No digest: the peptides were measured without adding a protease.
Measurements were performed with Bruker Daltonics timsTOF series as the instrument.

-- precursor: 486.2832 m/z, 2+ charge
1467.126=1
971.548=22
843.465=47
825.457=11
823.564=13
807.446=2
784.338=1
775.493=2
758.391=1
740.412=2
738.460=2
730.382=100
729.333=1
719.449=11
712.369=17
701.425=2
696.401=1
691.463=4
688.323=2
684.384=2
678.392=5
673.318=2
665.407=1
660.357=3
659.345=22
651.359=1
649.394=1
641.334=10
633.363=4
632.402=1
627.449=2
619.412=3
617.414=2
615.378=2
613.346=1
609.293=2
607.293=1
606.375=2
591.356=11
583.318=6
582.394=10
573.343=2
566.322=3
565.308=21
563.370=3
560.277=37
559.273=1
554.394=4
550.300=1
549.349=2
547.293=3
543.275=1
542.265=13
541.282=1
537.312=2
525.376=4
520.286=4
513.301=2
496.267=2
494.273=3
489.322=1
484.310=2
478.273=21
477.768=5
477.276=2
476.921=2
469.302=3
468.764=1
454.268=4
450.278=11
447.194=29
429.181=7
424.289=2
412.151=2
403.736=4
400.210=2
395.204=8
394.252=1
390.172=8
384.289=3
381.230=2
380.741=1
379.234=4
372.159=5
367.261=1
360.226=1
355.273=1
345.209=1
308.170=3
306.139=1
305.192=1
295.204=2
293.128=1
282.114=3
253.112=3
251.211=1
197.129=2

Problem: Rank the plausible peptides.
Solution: KIAVIGHSF
Confidence in the match: 0.99
Alternatives: none found

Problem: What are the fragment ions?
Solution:
ion	m/z
y2	253.112
internal-GHS	282.114
internal-IGH	308.170
b7(2+)	360.226
y3-H2O	372.159
y3	390.172
internal-IGHS	395.204
y4-H2O	429.181
y4	447.194
parent-H2O(2+)	477.276
parent-NH3(2+)	477.768
b5	525.376
y5-H2O	542.265
y5-H2O 13C	543.275
a6	554.394
y5	560.277
b6	582.394
y6-H2O	641.334
y6	659.345
y6 13C	660.357
a7	691.463
y7-H2O	712.369
b7	719.449
y7	730.382
y8-H2O	825.457
y8	843.465
parent	971.548

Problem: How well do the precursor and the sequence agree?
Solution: The error is -8.4 ppm relative to the theoretical m/z of 486.2873.

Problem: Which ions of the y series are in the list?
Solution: y2, y3, y4, y5, y6, y7 and y8.

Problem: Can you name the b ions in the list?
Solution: b5, b6 and b7.